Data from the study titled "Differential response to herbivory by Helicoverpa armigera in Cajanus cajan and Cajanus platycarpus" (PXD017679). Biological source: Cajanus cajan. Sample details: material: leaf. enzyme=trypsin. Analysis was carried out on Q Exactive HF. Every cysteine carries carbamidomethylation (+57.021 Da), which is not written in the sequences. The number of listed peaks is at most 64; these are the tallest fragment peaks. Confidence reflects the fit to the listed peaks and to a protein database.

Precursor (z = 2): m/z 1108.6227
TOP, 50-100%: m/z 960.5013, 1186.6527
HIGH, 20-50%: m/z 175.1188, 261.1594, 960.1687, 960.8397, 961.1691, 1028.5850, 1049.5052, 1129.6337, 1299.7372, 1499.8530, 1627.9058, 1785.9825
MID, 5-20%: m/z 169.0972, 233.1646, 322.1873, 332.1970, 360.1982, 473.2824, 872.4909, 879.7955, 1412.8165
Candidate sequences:
#1 LFAVGTGASLIGTGVTNALINAR (0.99)
Mass error: -0.7 ppm; Source protein: Uncharacterized protein (KK1_021574, A0A151TLP3); Taxon: Cajanus cajan; Precursor neutral mass: 2215.231 Da
Interpreted peaks: 175.1188 [y1], 360.1982 [y3], 473.2824 [y4], 872.4909 [y8], 1028.5850 [y10], 1129.6337 [y11], 1186.6527 [y12], 1299.7372 [y13], 1412.8165 [y14], 1499.8530 [y15], 1627.9058 [y17], 1785.9825 [y19], 261.1594 [b2], 332.1970 [b3], 233.1646 [a2]